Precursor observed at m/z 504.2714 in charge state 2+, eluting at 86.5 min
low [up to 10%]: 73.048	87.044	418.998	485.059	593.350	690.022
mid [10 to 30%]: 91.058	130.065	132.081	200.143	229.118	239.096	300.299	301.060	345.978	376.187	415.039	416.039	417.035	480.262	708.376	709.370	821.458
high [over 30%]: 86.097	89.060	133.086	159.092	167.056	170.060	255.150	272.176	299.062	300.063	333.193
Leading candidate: WLDIFWK - very high
Elemental formula: C53H70N10O10; Monoisotopic mass: 1006.5276 Da; Intensity explained: 31%; Bond coverage: 5 of 6; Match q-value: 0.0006; Protein match: Rhoptry protein (PF3D7_1229300, Q8I5C6); Location: 361-367; Species: Plasmodium falciparum; Observed mass: 1006.528 Da
Assignments:
159.092 → Imm-W
333.193 → y2
86.097 → Imm-L/I
272.176 → a2
708.376 → y5
821.458 → y6
480.262 → y3
376.187 → internal DIF
593.350 → y4

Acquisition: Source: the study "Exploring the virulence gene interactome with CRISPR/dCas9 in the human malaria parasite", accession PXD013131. This one is from Plasmodium falciparum 3D7. The study identifies proteins associated with var virulence gene regulatory elements in Plasmodium falciparum by targeting a tagged, catalytically inactive Cas9 to var promoters or introns, cross-linking, and immunoprecipitating chromatin for label-free proteomics. A non-targeted dCas9 strain served as background control, with replicate immunoprecipitations per strain. Experimental condition: strain: 3D7. The peptides result from digestion with trypsin. Recorded with HCD fragmentation (instrument: Q Exactive HF-X).